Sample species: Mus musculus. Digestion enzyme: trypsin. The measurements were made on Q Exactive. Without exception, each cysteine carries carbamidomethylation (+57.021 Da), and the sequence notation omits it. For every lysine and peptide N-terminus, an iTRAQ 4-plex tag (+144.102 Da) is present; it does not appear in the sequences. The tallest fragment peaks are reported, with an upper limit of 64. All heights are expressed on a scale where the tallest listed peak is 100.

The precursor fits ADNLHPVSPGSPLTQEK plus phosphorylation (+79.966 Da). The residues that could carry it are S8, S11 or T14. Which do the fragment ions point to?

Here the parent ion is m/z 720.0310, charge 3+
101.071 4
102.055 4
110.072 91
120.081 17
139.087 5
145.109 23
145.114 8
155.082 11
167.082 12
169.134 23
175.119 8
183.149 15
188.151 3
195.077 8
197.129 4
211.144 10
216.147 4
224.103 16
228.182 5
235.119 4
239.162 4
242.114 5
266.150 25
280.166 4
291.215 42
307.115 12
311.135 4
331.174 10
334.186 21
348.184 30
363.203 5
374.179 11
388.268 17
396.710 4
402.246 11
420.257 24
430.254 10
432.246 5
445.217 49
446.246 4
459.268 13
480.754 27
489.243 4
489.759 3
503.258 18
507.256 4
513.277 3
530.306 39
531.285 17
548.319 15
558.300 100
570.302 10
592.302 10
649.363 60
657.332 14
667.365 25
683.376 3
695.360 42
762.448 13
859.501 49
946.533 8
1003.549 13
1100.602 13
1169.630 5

The modification is located at S8, i.e. ADNLHPVS(ph)PGSPLTQEK. y7 at 946.533, y8 at 1003.549 and y9 at 1100.602 can be matched with the modification on S8, but not with it on S11. The signal assigned to y4 at 649.363, y6 at 859.501 and y8 at 1003.549 is compatible with S8 and not with T14.

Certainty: 99%
Peaks accounted for: b4 = 558.300, Imm-H = 110.072, y4 = 649.363, y6 = 859.501, b3 = 445.217, y1 = 291.215, b5 = 695.360, y3-H2O = 530.306, b5²⁺ = 348.184, b8-H3PO4²⁺ = 480.754, a5 = 667.365, y3-NH3²⁺ = 266.150, y2 = 420.257, int(PV-CO) = 169.134, cleaved tag = 145.109, int(HPV) = 334.186, y3-NH3 = 531.285, int(PGS-H2O) = 224.103, int(PL-CO) = 183.149, y3 = 548.319, y8 = 1003.549, y5 = 762.448, y9 = 1100.602, y2-H2O = 402.246, int(PG) = 155.082, b2 = 331.174, y6²⁺ = 430.254, int(PL) = 211.144, y7 = 946.533, y10-H3PO4 = 1169.630, int(PGS) = 242.114, Imm-E = 102.055, int(PV) = 197.129, b7²⁺ = 446.246, b1 = 216.147, int(HP) = 235.119, b6²⁺ = 396.710, Imm-Q = 101.071, y12-H3PO4²⁺ = 683.376, a1 = 188.151